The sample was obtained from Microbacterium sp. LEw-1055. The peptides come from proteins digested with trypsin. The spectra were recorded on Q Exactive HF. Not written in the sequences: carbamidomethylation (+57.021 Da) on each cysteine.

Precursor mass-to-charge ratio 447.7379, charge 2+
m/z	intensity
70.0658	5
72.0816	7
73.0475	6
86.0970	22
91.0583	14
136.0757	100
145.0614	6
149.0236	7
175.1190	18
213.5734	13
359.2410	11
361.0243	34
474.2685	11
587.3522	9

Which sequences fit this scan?
SGYLDALR (99%)

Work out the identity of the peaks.
86.10 [imm. L/I], 136.08 [imm. Y], 145.06 [b2], 175.12 [y1], 359.24 [y3], 474.27 [y4], 587.35 [y5]